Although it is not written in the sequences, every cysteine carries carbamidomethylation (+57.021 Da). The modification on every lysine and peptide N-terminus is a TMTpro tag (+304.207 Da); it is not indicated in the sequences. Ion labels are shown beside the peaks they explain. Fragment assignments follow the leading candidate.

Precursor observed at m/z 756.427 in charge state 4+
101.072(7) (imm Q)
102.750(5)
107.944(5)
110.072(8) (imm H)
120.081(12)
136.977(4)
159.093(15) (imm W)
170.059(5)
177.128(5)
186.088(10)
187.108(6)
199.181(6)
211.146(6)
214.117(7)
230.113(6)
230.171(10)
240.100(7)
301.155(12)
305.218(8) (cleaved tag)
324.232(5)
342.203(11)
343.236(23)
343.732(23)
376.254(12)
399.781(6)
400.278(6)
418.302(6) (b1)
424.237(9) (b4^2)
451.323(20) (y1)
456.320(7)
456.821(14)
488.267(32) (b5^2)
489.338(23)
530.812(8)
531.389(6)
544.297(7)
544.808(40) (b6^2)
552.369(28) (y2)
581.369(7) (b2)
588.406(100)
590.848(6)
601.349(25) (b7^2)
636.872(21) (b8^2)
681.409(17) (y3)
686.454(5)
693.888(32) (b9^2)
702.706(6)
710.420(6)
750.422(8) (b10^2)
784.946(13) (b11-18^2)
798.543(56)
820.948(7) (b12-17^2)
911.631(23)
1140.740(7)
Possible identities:
#1 LYHEQLLANLSAIQEQWETK	good
Modified residues: only the fixed ones
Formula: C125[13C]14H218N30[15N]4O40
Explained intensity: 39%
Cleavages seen: 12 of 19
Protein's organism: Mus musculus
Precursor neutral mass: 3021.679 Da
Residues whose order the peaks leave open: H3-E4, S11-W17

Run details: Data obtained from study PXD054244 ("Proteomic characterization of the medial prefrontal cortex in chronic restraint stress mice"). Sample organism: Mus musculus. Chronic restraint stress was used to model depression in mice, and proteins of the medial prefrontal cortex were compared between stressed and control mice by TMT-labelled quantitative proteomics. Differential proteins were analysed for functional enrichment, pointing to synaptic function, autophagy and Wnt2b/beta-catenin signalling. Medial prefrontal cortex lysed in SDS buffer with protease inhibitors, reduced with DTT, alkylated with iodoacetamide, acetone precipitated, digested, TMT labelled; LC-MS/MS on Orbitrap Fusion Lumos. The sample: material: medial prefrontal cortex. Peptides were produced with trypsin as the protease. The instrument was Orbitrap Fusion Lumos.